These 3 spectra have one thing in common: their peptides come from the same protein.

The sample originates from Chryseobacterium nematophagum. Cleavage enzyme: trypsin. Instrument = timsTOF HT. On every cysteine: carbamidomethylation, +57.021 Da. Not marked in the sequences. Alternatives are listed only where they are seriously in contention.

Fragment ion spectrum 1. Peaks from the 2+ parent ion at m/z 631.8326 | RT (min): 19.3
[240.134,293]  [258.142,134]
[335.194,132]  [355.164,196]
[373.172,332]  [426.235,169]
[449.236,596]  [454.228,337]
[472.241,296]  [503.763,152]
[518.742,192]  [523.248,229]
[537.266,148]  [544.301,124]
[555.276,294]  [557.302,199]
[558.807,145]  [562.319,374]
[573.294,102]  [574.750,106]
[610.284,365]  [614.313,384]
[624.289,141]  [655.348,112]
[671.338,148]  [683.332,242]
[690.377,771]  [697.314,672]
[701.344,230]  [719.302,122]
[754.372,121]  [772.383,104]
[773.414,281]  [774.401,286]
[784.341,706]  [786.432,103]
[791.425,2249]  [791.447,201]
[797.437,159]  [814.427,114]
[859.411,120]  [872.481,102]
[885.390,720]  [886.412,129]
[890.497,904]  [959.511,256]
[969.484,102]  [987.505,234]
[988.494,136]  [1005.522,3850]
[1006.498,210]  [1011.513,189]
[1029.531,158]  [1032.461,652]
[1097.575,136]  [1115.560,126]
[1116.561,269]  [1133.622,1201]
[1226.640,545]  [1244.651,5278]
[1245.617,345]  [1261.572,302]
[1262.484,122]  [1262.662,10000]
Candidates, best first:
1) EKN[Deamidated]VTQINTSK: 0.99
Fragment annotation:
240.134	b2-H2O
258.142	b2
335.194	y3
355.164	b3-H2O
373.172	b3
449.236	y4
454.228	b4-H2O
472.241	b4
544.301	y5-H2O
555.276	b5-H2O
558.807	y10-NH3 2+
562.319	y5
573.294	b5
683.332	b6-H2O
690.377	y6
701.344	b6
773.414	y7-H2O
774.401	y7-NH3
786.432	a7
791.425	y7
814.427	b7
872.481	y8-H2O
890.497	y8
987.505	y9-H2O
988.494	y9-NH3
1005.522	y9
1011.513	b9-H2O
1029.531	b9
1116.561	b10
1133.622	y10
1262.662	prec

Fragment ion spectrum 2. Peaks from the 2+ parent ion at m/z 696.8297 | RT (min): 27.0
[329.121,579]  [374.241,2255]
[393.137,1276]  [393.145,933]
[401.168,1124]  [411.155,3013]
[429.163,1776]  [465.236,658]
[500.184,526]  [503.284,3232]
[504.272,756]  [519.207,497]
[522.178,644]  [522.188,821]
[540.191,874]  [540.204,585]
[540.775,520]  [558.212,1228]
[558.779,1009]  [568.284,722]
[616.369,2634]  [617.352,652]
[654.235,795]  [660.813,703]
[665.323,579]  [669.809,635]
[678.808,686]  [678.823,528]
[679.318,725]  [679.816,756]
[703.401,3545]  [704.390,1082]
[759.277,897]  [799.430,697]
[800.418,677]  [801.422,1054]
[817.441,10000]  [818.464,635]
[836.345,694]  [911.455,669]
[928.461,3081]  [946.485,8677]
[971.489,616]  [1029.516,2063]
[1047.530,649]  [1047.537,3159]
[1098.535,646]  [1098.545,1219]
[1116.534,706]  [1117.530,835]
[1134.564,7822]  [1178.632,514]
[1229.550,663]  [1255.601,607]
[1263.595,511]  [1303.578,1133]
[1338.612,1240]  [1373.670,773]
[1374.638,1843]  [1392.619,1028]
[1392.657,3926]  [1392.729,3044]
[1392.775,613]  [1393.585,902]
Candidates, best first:
1) EESTQ[Deamidated]NSLENIK: 0.99
Fragment annotation:
374.241	y3
429.163	b4-H2O
465.236	y8-NH3 2+
503.284	y4
558.212	b5-H2O
558.779	y10-H2O 2+
616.369	y5
703.401	y6
759.277	b7-H2O
799.430	y7-H2O
800.418	y7-NH3
817.441	y7
928.461	y8-H2O
946.485	y8
1029.516	y9-H2O
1047.530	y9
1117.530	y10-NH3
1134.564	y10
1263.595	y11
1392.657	prec

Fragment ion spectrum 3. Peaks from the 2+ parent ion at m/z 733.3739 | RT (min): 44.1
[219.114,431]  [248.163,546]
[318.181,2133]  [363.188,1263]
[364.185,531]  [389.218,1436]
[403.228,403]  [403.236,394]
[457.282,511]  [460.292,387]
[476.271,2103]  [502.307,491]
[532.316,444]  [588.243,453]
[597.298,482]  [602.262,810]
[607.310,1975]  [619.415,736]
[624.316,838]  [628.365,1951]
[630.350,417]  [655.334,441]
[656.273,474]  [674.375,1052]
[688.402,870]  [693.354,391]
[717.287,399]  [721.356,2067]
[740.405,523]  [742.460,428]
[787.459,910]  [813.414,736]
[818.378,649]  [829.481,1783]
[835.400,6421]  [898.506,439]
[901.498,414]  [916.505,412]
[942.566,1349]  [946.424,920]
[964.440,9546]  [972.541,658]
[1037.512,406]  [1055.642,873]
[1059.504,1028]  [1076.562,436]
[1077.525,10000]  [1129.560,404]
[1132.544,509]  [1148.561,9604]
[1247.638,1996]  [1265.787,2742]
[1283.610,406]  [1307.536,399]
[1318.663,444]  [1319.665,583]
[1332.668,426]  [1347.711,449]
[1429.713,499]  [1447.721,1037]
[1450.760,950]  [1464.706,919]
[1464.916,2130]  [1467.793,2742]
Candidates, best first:
1) FAVALENNMLDTK: 0.99
Fragment annotation:
219.114	b2
248.163	y2
318.181	b3
363.188	y3
389.218	b4
476.271	y4
502.307	b5
607.310	y5
624.316	y11 2+
721.356	y6
818.378	y7-NH3
835.400	y7
946.424	y8-H2O
964.440	y8
1059.504	y9-H2O
1077.525	y9
1148.561	y10
1247.638	y11
1318.663	y12
1319.665	y12 iso1

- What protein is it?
  T9SS C-terminal target domain-containing protein (D1632_10965, A0A3M7LF37).

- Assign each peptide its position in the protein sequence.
  FAVALENNMLDTK (298-310), EESTQNSLENIK (311-322), EKNVTQINTSK (358-368).

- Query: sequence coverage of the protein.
  Residues covered: 36; residues in the protein: 393; coverage: 9%.